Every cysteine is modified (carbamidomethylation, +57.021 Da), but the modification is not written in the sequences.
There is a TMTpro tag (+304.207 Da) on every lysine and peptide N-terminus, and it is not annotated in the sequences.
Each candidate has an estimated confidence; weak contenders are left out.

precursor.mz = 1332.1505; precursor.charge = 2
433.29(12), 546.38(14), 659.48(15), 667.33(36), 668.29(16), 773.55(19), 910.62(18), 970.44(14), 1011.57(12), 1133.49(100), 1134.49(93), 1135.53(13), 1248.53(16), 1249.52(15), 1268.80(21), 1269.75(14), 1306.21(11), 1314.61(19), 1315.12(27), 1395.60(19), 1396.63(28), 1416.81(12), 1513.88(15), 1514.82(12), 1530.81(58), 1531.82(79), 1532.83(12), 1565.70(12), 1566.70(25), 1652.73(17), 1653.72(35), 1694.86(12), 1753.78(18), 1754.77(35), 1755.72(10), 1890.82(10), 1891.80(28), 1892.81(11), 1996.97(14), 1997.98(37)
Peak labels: 433.29 -> b1, 546.38 -> b2, 659.48 -> b3, 667.33 -> y5, 668.29 -> y5 13C, 773.55 -> b4, 910.62 -> b5, 970.44 -> y8, 1011.57 -> b6, 1133.49 -> y9, 1248.53 -> y10, 1249.52 -> y10 13C, 1268.80 -> b9, 1269.75 -> b9 13C, 1395.60 -> y11, 1513.88 -> b11-NH3, 1514.82 -> b11-NH3 13C, 1530.81 -> b11, 1565.70 -> y13, 1652.73 -> y14, 1753.78 -> y15, 1890.82 -> y16, 1996.97 -> b15
Top candidate: QILNHTSGIFDYSTDEEFSR [0.99]
Mods: only the fixed ones | Formula: C111[13C]7H176N28[15N]2O40 | Monoisotopic mass: 2662.2836 Da | Share of listed intensity explained: 51% | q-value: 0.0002 | Taxon: Streptomyces formicae | Order not fixed by the main ion series: G8-I9, S13-D15, E16-R20

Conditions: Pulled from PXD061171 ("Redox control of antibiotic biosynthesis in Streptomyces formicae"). The sample under study is from Streptomyces formicae. Protein digestion was performed with trypsin. Instrument used: Orbitrap Eclipse. Fragmentation used: CID. Fragment masses are of low resolution, good to about 0.5 m/z.